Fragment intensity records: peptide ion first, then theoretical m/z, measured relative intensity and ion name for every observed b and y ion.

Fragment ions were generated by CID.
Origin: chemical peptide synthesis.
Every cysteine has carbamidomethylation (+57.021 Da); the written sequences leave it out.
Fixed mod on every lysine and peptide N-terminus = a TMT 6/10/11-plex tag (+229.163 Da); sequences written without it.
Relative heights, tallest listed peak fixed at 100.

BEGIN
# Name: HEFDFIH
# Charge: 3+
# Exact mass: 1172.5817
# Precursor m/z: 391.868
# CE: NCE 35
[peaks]
    156.077 (I=58) "y1"
    184.118 (I=14) "b1++"
    208.618 (I=1) "y3++"
    248.639 (I=56) "b2++"
    266.132 (I=3) "y4++"
    269.161 (I=22) "y2"
    322.174 (I=53) "b3++"
    339.666 (I=14) "y5++"
    367.229 (I=100) "b1"
    379.687 (I=81) "b4++"
    404.187 (I=2) "y6++"
    416.229 (I=31) "y3"
    453.221 (I=77) "b5++"
    496.272 (I=55) "b2"
    509.763 (I=9) "b6++"
    531.256 (I=63) "y4"
    643.340 (I=2) "b3"
    678.325 (I=19) "y5"
    758.367 (I=8) "b4"
    807.367 (I=2) "y6"
    905.435 (I=17) "b5"
END

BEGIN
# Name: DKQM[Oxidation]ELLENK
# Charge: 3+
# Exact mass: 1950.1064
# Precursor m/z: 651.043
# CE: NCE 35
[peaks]
    345.197 (I=25) "b1"
    490.319 (I=75) "y2"
    553.799 (I=75) "b5++"
    610.341 (I=100) "b6++"
    619.361 (I=100) "y3"
    666.883 (I=75) "b7++"
    731.405 (I=75) "b8++"
    732.445 (I=75) "y4"
    788.426 (I=25) "b9++"
    803.966 (I=50) "y9++"
    845.529 (I=50) "y5"
END

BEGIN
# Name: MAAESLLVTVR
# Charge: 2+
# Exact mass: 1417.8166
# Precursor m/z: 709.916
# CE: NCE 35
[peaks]
    274.187 (I=2) "y2"
    294.197 (I=1) "y5++"
    361.211 (I=23) "b1"
    375.235 (I=4) "y3"
    394.255 (I=1) "y7++"
    432.248 (I=21) "b2"
    458.777 (I=2) "y8++"
    474.303 (I=6) "y4"
    494.295 (I=2) "y9++"
    503.285 (I=13) "b3"
    529.814 (I=6) "y10++"
    587.388 (I=7) "y5"
    632.328 (I=34) "b4"
    700.472 (I=100) "y6"
    719.360 (I=10) "b5"
    787.504 (I=30) "y7"
    832.444 (I=31) "b6"
    916.546 (I=16) "y8"
    945.528 (I=38) "b7"
    987.583 (I=29) "y9"
    1044.596 (I=25) "b8"
    1058.620 (I=45) "y10"
    1145.644 (I=7) "b9"
    1244.712 (I=21) "b10"
END

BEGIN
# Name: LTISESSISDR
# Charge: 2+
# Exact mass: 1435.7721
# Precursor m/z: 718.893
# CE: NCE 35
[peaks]
    290.146 (I=2) "y2"
    343.254 (I=39) "b1"
    377.178 (I=5) "y3"
    444.302 (I=32) "b2"
    490.262 (I=5) "y4"
    557.386 (I=34) "b3"
    577.294 (I=8) "y5"
    644.418 (I=16) "b4"
    664.326 (I=65) "y6"
    773.461 (I=49) "b5"
    793.369 (I=10) "y7"
    860.493 (I=15) "b6"
    880.401 (I=51) "y8"
    947.525 (I=25) "b7"
    993.485 (I=31) "y9"
    1060.609 (I=19) "b8"
    1094.532 (I=89) "y10"
    1147.641 (I=12) "b9"
    1262.668 (I=100) "b10"
END

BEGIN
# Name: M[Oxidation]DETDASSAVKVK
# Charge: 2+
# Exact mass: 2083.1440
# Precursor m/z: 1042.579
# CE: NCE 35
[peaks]
    376.276 (I=18) "y1"
    377.206 (I=3) "b1"
    475.344 (I=15) "y2"
    492.233 (I=10) "b2"
    545.373 (I=2) "y6++"
    588.889 (I=2) "y7++"
    621.275 (I=4) "b3"
    624.408 (I=24) "y8++"
    681.922 (I=2) "y9++"
    722.323 (I=2) "b4"
    732.445 (I=7) "y10++"
    796.967 (I=46) "y11++"
    805.411 (I=12) "b11++"
    832.602 (I=46) "y3"
    837.350 (I=52) "b5"
    854.480 (I=26) "y12++"
    908.387 (I=8) "b6"
    931.670 (I=49) "y4"
    995.419 (I=9) "b7"
    1002.708 (I=20) "y5"
    1082.451 (I=1) "b8"
    1089.740 (I=25) "y6"
    1153.488 (I=6) "b9"
    1176.772 (I=16) "y7"
    1247.809 (I=100) "y8"
    1252.557 (I=13) "b10"
    1362.836 (I=8) "y9"
    1463.883 (I=13) "y10"
    1592.926 (I=24) "y11"
    1609.814 (I=6) "b11"
    1707.953 (I=7) "y12"
    1708.883 (I=10) "b12"
END

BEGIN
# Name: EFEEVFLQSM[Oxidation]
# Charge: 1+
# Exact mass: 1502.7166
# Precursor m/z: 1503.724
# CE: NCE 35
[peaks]
    506.281 (I=3) "b2"
    635.324 (I=12) "b3"
    764.366 (I=34) "b4"
    863.435 (I=57) "b5"
    1010.503 (I=77) "b6"
    1123.587 (I=84) "b7"
    1145.518 (I=1) "y9"
    1251.646 (I=100) "b8"
    1338.678 (I=41) "b9"
END

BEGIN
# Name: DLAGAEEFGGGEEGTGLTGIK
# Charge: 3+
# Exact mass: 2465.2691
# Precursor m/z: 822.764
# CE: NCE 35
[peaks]
    345.197 (I=4) "b1"
    376.276 (I=100) "y1"
    458.281 (I=11) "b2"
    459.795 (I=4) "y7++"
    488.305 (I=4) "y8++"
    489.360 (I=29) "y2"
    529.318 (I=12) "b3"
    546.381 (I=79) "y3"
    552.827 (I=2) "y9++"
    586.340 (I=9) "b4"
    617.348 (I=16) "y10++"
    645.859 (I=7) "y11++"
    647.429 (I=54) "y4"
    657.377 (I=12) "b5"
    674.370 (I=7) "y12++"
    702.880 (I=9) "y13++"
    760.513 (I=16) "y5"
    776.414 (I=14) "y14++"
    786.419 (I=30) "b6"
    840.936 (I=7) "y15++"
    905.457 (I=5) "y16++"
    915.462 (I=25) "b7"
    918.582 (I=9) "y7"
    940.976 (I=4) "y17++"
    969.486 (I=2) "y18++"
    975.604 (I=20) "y8"
    1061.547 (I=5) "y20++"
    1062.531 (I=34) "b8"
    1104.646 (I=4) "y9"
    1119.552 (I=9) "b9"
    1176.573 (I=9) "b10"
    1233.595 (I=7) "b11"
    1362.637 (I=11) "b12"
    1491.680 (I=9) "b13"
    1649.749 (I=4) "b15"
END

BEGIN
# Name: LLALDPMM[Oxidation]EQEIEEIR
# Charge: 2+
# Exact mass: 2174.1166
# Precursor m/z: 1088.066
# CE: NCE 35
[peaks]
    343.254 (I=4) "b1"
    456.338 (I=8) "b2"
    527.375 (I=19) "b3"
    640.460 (I=8) "b4"
    659.372 (I=4) "y5"
    755.486 (I=100) "b5"
    768.339 (I=12) "y12++"
    788.415 (I=4) "y6"
    916.473 (I=8) "y7"
    983.580 (I=8) "b7"
    1045.516 (I=19) "y8"
    1192.551 (I=8) "y9"
    1323.592 (I=8) "y10"
    1420.645 (I=54) "y11"
    1535.672 (I=8) "y12"
    1648.756 (I=8) "y13"
END

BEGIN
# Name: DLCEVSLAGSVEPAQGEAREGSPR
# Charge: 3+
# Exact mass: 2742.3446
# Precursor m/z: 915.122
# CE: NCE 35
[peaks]
    272.172 (I=2) "y2"
    273.138 (I=2) "y5++"
    345.197 (I=15) "b1"
    359.204 (I=1) "y3"
    386.707 (I=15) "y7++"
    416.225 (I=16) "y4"
    458.281 (I=20) "b2"
    479.739 (I=3) "y9++"
    543.768 (I=1) "y10++"
    545.268 (I=7) "y5"
    579.286 (I=1) "y11++"
    618.312 (I=15) "b3"
    627.813 (I=100) "y12++"
    692.334 (I=3) "y13++"
    741.868 (I=4) "y14++"
    747.354 (I=39) "b4"
    772.406 (I=6) "y7"
    785.384 (I=2) "y15++"
    813.895 (I=8) "y16++"
    846.423 (I=25) "b5"
    933.455 (I=21) "b6"
    949.472 (I=16) "y19++"
    958.470 (I=2) "y9"
    999.006 (I=20) "y20++"
    1046.539 (I=13) "b7"
    1063.527 (I=7) "y21++"
    1086.529 (I=1) "y10"
    1100.049 (I=7) "b19++"
    1117.576 (I=21) "b8"
    1143.543 (I=11) "y22++"
    1157.566 (I=1) "y11"
    1164.571 (I=12) "b20++"
    1174.598 (I=7) "b9"
    1193.081 (I=2) "b21++"
    1200.085 (I=20) "y23++"
    1236.597 (I=6) "b22++"
    1254.619 (I=14) "y12"
    1261.630 (I=8) "b10"
    1285.124 (I=9) "b23++"
    1360.698 (I=3) "b11"
    1383.661 (I=2) "y13"
    1482.729 (I=2) "y14"
    1489.741 (I=24) "b12"
    1626.783 (I=1) "y16"
    1657.830 (I=1) "b14"
    1971.953 (I=2) "b17"
END